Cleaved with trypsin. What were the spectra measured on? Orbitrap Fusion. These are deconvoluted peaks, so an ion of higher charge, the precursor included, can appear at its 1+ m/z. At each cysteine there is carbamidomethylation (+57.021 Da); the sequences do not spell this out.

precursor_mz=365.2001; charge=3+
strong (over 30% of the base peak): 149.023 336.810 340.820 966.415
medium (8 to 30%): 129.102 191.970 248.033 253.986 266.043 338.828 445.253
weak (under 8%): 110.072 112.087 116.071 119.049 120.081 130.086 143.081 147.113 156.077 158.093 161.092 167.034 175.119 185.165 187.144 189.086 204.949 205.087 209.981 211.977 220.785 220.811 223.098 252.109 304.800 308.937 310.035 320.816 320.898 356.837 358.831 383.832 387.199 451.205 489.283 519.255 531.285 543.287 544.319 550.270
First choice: NHAQVVAQAR (prob. 90%)
Modified residues: none | Elemental formula: C45H76N18O14 | Precursor mass error: -0.3 ppm | Cleavages seen: 5 of 9 | Protein's organism: Homo sapiens | Stretches of unproven order: N1-H2, A3-Q4, A7-A9
Peak annotations: y(4)+ at 445.253, y(1)+ at 175.119, b(4)+ at 451.205, b(5)+ at 550.270, imm H at 110.072, b(2)+ at 252.109, y(5)+ at 544.319, imm R-NH3 at 112.087, y(1)-NH3+ at 158.093